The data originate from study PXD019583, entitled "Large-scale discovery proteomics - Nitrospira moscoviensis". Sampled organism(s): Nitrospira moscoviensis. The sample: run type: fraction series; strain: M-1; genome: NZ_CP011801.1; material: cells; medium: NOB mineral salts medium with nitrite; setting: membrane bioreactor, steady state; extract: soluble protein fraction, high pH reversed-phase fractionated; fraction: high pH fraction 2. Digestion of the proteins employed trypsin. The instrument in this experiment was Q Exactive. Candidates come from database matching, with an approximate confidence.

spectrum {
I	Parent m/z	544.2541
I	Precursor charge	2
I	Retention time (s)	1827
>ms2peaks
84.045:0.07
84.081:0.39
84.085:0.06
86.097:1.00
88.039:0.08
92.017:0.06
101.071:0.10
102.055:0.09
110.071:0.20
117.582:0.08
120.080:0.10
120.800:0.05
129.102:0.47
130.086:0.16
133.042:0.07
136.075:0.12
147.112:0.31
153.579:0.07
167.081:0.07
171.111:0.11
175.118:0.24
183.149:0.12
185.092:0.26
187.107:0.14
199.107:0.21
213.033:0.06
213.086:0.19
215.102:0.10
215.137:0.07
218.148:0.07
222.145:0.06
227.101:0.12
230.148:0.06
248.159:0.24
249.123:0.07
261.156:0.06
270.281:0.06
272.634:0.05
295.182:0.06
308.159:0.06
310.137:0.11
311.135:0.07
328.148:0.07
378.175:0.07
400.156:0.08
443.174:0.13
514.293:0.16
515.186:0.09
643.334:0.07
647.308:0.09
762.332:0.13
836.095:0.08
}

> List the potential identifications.
* DPLDFHDTK 0.99

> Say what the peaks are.
86.097 → immonium L/I
129.102 → y1-H2O
84.081 → immonium K-NH3
147.112 → y1
185.092 → a2
248.159 → y2
110.071 → immonium H
213.086 → b2
130.086 → y1-NH3
762.332 → y6
120.080 → immonium F
647.308 → y5
515.186 → internal DFHD
400.156 → internal DFH
88.039 → a1
308.159 → b3-H2O
230.148 → y2-H2O

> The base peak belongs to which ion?
The signal at m/z 86.097 corresponds to immonium L/I, namely the immonium ion of leucine or isoleucine.